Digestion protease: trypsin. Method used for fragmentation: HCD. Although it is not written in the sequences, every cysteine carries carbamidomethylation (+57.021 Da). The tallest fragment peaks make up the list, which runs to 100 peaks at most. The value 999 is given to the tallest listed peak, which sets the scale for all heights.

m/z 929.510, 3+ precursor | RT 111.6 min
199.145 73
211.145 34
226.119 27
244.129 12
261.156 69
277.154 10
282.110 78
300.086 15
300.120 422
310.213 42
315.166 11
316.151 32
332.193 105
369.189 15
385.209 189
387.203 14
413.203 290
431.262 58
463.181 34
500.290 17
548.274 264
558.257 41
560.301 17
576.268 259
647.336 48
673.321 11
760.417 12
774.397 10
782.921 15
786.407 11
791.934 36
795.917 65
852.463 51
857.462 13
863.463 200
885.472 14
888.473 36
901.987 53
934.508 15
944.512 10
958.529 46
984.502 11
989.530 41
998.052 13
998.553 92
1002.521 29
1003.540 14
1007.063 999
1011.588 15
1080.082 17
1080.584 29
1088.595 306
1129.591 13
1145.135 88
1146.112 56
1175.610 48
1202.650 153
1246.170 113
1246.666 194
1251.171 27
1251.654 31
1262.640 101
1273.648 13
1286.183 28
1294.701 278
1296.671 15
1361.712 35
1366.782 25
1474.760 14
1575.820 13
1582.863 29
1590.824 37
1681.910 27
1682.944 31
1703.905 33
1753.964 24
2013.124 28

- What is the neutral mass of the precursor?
  2785.508 Da, which is the difference m/z − 1.00728 multiplied by 3.

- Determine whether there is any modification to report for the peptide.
  Modifications to report: none.

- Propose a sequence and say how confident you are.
  VVPSDLYPLVLGFLRDNQLSEVANK
Est. probability: 0.99

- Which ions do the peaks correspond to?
  199.145: b2
211.145: int PL
244.129: y2-NH3
261.156: y2
277.154: int LY
282.110: int PSD-H2O
300.120: int PSD
310.213: int PLV
315.166: y3-NH3
316.151: int SDL
332.193: y3
413.203: int PSDL
431.262: y4
560.301: y5
576.268: int PSDLY
647.336: y6
673.321: int PSDLYP
760.417: y7
774.397: b7
795.917: y14²⁺
852.463: y15²⁺
863.463: y23³⁺
888.473: y8
901.987: y16²⁺
958.529: y17²⁺
984.502: y9-H2O
998.052: y18-H2O²⁺
998.553: y18-NH3²⁺
1002.521: y9
1007.063: y18²⁺
1080.082: y19-NH3²⁺
1080.584: y19-NH3²⁺ iso1
1088.595: y19²⁺
1145.135: y20²⁺
1202.650: y21²⁺
1246.170: y22²⁺
1246.666: y22²⁺ iso1
1273.648: y11
1286.183: y23-NH3²⁺
1294.701: y23²⁺
1590.824: y14
1703.905: y15
2013.124: y18